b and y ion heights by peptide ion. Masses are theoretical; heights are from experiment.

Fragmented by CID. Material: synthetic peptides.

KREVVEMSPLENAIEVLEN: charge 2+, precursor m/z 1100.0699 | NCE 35
[375.187,1.4] = y_3 | [414.246,3.9] = b_3 |
[474.256,1.4] = y_4 | [513.314,6.6] = b_4 |
[585.321,7.1] = b_10++ | [603.298,2.5] = y_5 |
[612.383,21.4] = b_5 | [716.383,5.0] = y_6 |
[741.425,28.0] = b_6 | [742.382,18.3] = b_13++ |
[787.420,2.9] = y_7 | [798.924,16.9] = b_14++ |
[863.446,36.0] = b_15++ | [872.466,43.9] = b_7 |
[901.463,4.7] = y_8 | [912.980,72.4] = b_16++ |
[959.498,26.5] = b_8 | [969.522,74.3] = b_17++ |
[1030.505,4.3] = y_9 | [1034.043,100.0] = b_18++ |
[1056.551,7.1] = b_9 | [1143.589,2.5] = y_10 |
[1169.635,10.2] = b_10 | [1240.642,7.8] = y_11 |
[1298.677,19.3] = b_11 | [1327.674,5.4] = y_12 |
[1412.720,8.8] = b_12 | [1458.714,4.1] = y_13 |
[1483.757,9.9] = b_13 | [1587.757,3.1] = y_14 |
[1596.841,21.4] = b_14 | [1686.825,1.8] = y_15 |
[1725.884,6.3] = b_15 | [1785.894,0.5] = y_16 |
[1824.952,6.4] = b_16 | [1914.937,0.6] = y_17 |
[1938.036,1.5] = b_17

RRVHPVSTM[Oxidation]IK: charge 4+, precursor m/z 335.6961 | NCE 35
[138.097,0.1] = b_3+++ | [147.113,2.5] = y_1 |
[157.108,0.5] = b_2++ | [183.784,0.2] = b_4+++ |
[204.120,0.9] = y_3++ | [206.643,0.9] = b_3++ |
[216.135,2.9] = b_5+++ | [249.158,30.7] = b_6+++ |
[254.644,1.6] = y_4++ | [260.197,3.3] = y_2 |
[275.172,100.0] = b_4++ | [278.168,8.8] = b_7+++ |
[298.160,4.1] = y_5++ | [310.169,0.6] = y_8+++ |
[311.851,0.3] = b_8+++ | [313.210,2.4] = b_2 |
[323.698,10.3] = b_5++ | [343.192,2.3] = y_9+++ |
[373.233,13.8] = b_6++ | [395.225,3.0] = y_10+++ |
[396.220,61.4] = y_7++ | [407.232,10.6] = y_3 |
[412.278,0.9] = b_3 | [416.749,6.8] = b_7++ |
[467.272,2.8] = b_8++ | [508.280,6.3] = y_4 |
[540.790,7.0] = b_9++ | [549.337,0.5] = b_4 |
[592.334,0.4] = y_10++ | [595.312,52.9] = y_5 |
[597.332,4.5] = b_10++ | [694.380,1.2] = y_6

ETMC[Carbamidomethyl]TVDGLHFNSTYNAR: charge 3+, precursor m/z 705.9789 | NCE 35
[231.098,1.4] = b_2 | [246.156,2.2] = y_2 |
[262.135,1.7] = y_4++ | [356.175,2.3] = y_6++ |
[360.199,1.7] = y_3 | [362.138,2.7] = b_3 |
[413.196,3.9] = y_7++ | [522.169,5.7] = b_4 |
[523.262,5.0] = y_4 | [555.260,32.1] = y_9++ |
[572.742,63.3] = b_10++ | [611.802,8.5] = y_10++ |
[623.216,13.7] = b_5 | [624.310,13.6] = y_5 |
[640.313,35.7] = y_11++ | [646.276,2.6] = b_11++ |
[697.826,100.0] = y_12++ | [711.342,3.3] = y_6 |
[722.285,0.9] = b_6 | [746.813,2.8] = b_13++ |
[747.360,65.9] = y_13++ | [797.884,97.2] = y_14++ |
[825.385,4.4] = y_7 | [837.312,5.9] = b_7 |
[877.899,52.9] = y_15++ | [878.869,7.6] = b_15++ |
[943.420,39.0] = y_16++ | [971.409,3.1] = b_17++ |
[972.453,7.1] = y_8 | [993.943,3.5] = y_17++ |
[1007.417,3.5] = b_9 | [1109.512,0.8] = y_9 |
[1144.476,5.5] = b_10 | [1279.618,0.6] = y_11 |
[1291.545,0.2] = b_11

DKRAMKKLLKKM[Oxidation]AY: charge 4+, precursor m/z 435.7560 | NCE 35
[182.081,64.4] = y_1 | [200.619,2.5] = b_3++ |
[201.441,2.6] = b_5+++ | [219.453,2.2] = y_5+++ |
[236.137,1.9] = b_4++ | [244.129,2.3] = b_2 |
[244.139,2.3] = b_6+++ | [253.118,9.2] = y_2 |
[257.147,3.6] = y_6+++ | [264.628,3.5] = y_4++ |
[286.837,3.6] = b_7+++ | [294.842,1.1] = y_7+++ |
[301.658,3.6] = b_5++ | [324.532,9.0] = b_8+++ |
[328.675,9.5] = y_5++ | [380.239,24.4] = y_9+++ |
[385.217,12.0] = y_6++ | [400.154,21.1] = y_3 |
[400.230,21.1] = b_3 | [429.753,0.3] = b_7++ |
[441.760,16.9] = y_7++ | [447.598,26.6] = y_11+++ |
[447.623,26.6] = b_11+++ | [471.267,44.5] = b_4 |
[486.295,38.3] = b_8++ | [499.632,100.0] = y_12+++ |
[505.807,71.2] = y_8++ | [528.249,25.5] = y_4 |
[542.330,9.4] = y_13+++ | [542.837,25.7] = b_9++ |
[569.854,22.1] = y_9++ | [602.308,14.1] = b_5 |
[606.884,11.6] = b_10++ | [635.375,6.2] = y_10++ |
[656.344,14.4] = y_5 | [670.893,14.4] = y_11++ |
[670.932,14.4] = b_11++ | [730.403,23.4] = b_6 |
[744.449,0.5] = b_12++ | [748.944,0.7] = y_12++ |
[769.428,4.7] = y_6 | [779.968,0.4] = b_13++ |
[858.498,1.5] = b_7 | [882.512,2.8] = y_7 |
[971.582,0.5] = b_8 | [1010.607,0.1] = y_8 |
[1084.666,0.3] = b_9 | [1138.702,0.1] = y_9

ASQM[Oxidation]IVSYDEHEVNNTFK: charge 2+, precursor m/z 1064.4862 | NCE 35
[395.229,2.9] = y_3 | [434.170,5.5] = b_4 |
[509.272,5.1] = y_4 | [547.254,9.1] = b_5 |
[559.267,1.7] = y_9++ | [623.315,20.3] = y_5 |
[639.277,0.4] = b_11++ | [646.323,11.6] = b_6 |
[698.312,2.3] = y_11++ | [703.798,1.1] = b_12++ |
[722.383,19.2] = y_6 | [733.355,4.2] = b_7 |
[741.828,3.2] = y_12++ | [753.332,0.9] = b_13++ |
[791.363,3.3] = y_13++ | [810.354,1.3] = b_14++ |
[847.905,3.7] = y_14++ | [851.426,20.8] = y_7 |
[867.375,0.9] = b_15++ | [896.418,3.0] = b_8 |
[917.899,3.7] = b_16++ | [921.422,14.6] = y_15++ |
[985.452,5.7] = y_16++ | [988.485,24.1] = y_8 |
[991.433,2.1] = b_17++ | [1011.445,10.1] = b_9 |
[1028.968,4.8] = y_17++ | [1117.527,30.8] = y_9 |
[1140.488,2.8] = b_10 | [1232.554,42.9] = y_10 |
[1277.547,11.7] = b_11 | [1395.618,39.6] = y_11 |
[1406.589,14.6] = b_12 | [1482.650,100.0] = y_12 |
[1505.658,19.5] = b_13 | [1581.718,43.7] = y_13 |
[1619.701,6.0] = b_14 | [1694.802,8.6] = y_14 |
[1733.744,4.0] = b_15 | [1834.791,1.5] = b_16 |
[1841.837,1.5] = y_15 | [1981.860,0.8] = b_17